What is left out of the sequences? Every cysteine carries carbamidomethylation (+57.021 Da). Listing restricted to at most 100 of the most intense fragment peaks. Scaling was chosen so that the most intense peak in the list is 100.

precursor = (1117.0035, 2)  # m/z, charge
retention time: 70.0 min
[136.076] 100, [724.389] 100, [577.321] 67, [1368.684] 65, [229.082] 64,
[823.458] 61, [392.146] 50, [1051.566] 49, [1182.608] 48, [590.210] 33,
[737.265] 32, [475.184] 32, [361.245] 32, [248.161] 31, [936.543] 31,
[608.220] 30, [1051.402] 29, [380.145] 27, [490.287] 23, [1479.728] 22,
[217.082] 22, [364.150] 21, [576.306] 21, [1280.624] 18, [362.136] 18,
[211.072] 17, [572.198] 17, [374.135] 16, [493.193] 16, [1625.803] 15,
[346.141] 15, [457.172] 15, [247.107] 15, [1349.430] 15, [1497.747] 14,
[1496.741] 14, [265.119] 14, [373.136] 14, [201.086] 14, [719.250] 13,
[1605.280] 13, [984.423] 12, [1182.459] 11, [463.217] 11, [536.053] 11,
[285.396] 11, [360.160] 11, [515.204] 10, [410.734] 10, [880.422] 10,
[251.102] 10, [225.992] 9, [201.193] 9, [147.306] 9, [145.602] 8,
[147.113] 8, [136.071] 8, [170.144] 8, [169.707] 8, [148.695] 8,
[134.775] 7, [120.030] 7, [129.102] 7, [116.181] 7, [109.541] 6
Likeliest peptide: (ac)-ADYTDEQWMDIVFSELTK 80% / other 20%
Fragment annotation: immonium Y = 136.076 | y6 = 724.389 | y5 = 577.321 | y11 = 1368.684 | b2 = 229.082 | y7 = 823.458 | b3 = 392.146 | y9 = 1051.566 | y10 = 1182.608 | b5-H2O = 590.210 | b6 = 737.265 | b4-H2O = 475.184 | y3 = 361.245 | y2 = 248.161 | y8 = 936.543 | b5 = 608.220 | b8 = 1051.402 | int. DYT = 380.145 | y4 = 490.287 | y12-NH3 = 1479.728 | int. TD = 217.082 | a3 = 364.150 | int. DYT-H2O = 362.136 | b2-H2O = 211.072 | b3-H2O = 374.135 | b4 = 493.193 | y13 = 1625.803 | int. YT-H2O = 247.107 | y12 isotope = 1497.747 | y12 = 1496.741 | int. YT = 265.119 | int. DEQ = 373.136 | a2 = 201.086 | b6-H2O = 719.250 | int. VFSE = 463.217 | int. MDI = 360.160 | y1 = 147.113 | y1-H2O = 129.102

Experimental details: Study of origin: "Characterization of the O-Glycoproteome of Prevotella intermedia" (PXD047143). The sample was sourced from Prevotella intermedia ATCC 25611 = DSM 20706. Recorded for this sample: strain: ATCC 25611. The sample was digested using trypsin. Analysis was carried out on Orbitrap Fusion Lumos.